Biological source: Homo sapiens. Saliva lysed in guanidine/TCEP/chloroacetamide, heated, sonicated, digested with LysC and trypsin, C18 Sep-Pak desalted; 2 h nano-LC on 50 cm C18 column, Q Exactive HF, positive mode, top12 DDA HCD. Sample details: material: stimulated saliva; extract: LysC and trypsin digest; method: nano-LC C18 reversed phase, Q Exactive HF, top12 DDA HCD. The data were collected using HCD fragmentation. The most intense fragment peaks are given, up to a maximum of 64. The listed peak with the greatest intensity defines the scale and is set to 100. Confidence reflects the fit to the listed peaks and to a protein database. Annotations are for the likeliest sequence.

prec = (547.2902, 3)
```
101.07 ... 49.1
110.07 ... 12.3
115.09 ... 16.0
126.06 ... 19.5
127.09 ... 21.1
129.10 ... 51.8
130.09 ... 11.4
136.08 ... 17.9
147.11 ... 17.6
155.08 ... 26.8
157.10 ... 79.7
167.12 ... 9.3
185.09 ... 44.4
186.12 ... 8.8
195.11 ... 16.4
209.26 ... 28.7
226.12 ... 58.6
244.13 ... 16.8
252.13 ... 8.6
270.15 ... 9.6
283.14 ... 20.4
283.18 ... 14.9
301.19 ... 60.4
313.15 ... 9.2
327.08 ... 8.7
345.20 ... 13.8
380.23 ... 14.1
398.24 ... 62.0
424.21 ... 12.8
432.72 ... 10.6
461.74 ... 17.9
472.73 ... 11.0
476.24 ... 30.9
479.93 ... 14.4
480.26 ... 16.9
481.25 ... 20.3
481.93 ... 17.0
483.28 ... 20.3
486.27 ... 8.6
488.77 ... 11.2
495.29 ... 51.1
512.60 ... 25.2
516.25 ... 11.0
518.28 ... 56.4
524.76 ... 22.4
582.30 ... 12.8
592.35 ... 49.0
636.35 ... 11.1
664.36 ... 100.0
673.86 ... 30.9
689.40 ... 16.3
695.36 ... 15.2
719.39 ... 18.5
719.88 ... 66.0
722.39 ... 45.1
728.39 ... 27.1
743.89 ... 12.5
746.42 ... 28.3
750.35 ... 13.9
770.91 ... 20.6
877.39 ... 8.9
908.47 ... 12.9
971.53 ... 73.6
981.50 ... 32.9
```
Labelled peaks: {"y1 +K": 147.11, "y3 +PG": 301.19, "y4 +P": 398.24, "y5 +P": 495.29, "y6 +P": 592.35, "y7 +P": 689.40, "y7²⁺": 345.20, "y8 +G": 746.42, "y10 +PQ": 971.53, "y10²⁺": 486.27, "y14²⁺": 664.36, "y15²⁺ +Q": 728.39, "y16³⁺ +P": 518.28, "b2 +SP": 185.09, "b3 +Q": 313.15, "b10²⁺": 476.24, "b11²⁺ +P": 524.76, "y1-H2O": 129.10, "y1-NH3": 130.09, "y2-H2O": 186.12, "y3-H2O": 283.18, "y4-H2O": 380.23, "y15-NH3²⁺": 719.88, "b11-NH3²⁺": 516.25, "a2": 157.10, "int. GP-CO": 127.09, "int. GP": 155.08, "int. PP-CO": 167.12, "int. PP": 195.11, "int. PQ": 226.12, "int. GPP": 252.13, "int. PQG": 283.14, "int. PQGGNK": 582.30, "immonium Q": 101.07}
Interpretation: SPQGGNKPQGPPPPPGK (almost certain)
Molecular formula: C72H114N22O22
Theoretical neutral mass: 1638.8478 Da
Matched intensity: 68%
From protein: Basic salivary proline-rich protein 1 (PRB1, P04280)
Location: 40-56
Taxon: Homo sapiens
Measured neutral mass: 1638.849 Da